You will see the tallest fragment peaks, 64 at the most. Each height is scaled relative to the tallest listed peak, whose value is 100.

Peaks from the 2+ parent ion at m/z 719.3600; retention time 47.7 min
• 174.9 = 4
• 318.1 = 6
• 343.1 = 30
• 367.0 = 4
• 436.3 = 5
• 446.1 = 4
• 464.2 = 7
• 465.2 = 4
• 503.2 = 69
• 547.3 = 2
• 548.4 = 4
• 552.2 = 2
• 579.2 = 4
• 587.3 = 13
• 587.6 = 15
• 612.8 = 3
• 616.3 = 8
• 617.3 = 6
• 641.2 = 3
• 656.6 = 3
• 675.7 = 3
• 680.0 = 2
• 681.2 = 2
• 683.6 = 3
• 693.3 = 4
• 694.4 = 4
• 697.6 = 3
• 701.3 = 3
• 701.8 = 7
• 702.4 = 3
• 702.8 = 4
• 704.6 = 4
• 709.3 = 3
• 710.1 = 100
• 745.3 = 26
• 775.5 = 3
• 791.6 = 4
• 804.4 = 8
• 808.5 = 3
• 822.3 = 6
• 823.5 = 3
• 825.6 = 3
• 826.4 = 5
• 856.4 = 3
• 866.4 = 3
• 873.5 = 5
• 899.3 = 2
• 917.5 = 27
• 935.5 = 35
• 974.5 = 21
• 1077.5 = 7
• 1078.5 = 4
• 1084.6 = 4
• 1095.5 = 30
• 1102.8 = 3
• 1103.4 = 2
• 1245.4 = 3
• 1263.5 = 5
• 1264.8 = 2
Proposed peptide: YTAGATQEIC(+57.02)PAR
ID confidence: 99%
Other possibilities: none close
Modified residues: carbamidomethylation on C10
Calculated mass: 1436.6718 Da
Mass error: +23.4 ppm
Share of listed intensity explained: 77%
Bond coverage: 8 of 12
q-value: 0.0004
From protein: D-alanine--D-alanine ligase (ddl, S7T796)
Location: 218-230
Organism: Desulfococcus multivorans
Matched peaks: y3 343.1; y4 503.2; y5 616.3; y6 745.3; y7 873.5; y8 974.5; y11++ 587.6; b5 464.2; b7 693.3; b8 822.3; b9 935.5; b10 1095.5; b12 1263.5; y7-NH3 856.4; y10-H2O 1084.6; b3-H2O 318.1; b5-H2O 446.1; b6-H2O 547.3; b8-H2O 804.4; b9-H2O 917.5; b10-H2O 1077.5; a5 436.3; prec-H2O++ 710.1; b8 isotope 823.5

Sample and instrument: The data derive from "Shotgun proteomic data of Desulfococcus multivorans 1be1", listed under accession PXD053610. The sample was prepared from Desulfococcus multivorans DSM 2059. Cell pellets lysed in urea/thiourea buffer, reduced (DTT), alkylated (iodoacetamide), trypsin in-solution digest; nanoLC trap-column with 25 cm C18, 240-min gradient; captive spray ESI, amaZon speed ETD ion trap, positive mode, top-20 MS/MS. Experimental condition: strain: 1be1 (DSM 2059); material: cells; extract: whole-cell lysate, tryptic digest (soluble proteins, shotgun). The peptides come from proteins digested with trypsin. Measured on Bruker Daltonics amaZon series. Fragment tolerance: 0.5 m/z.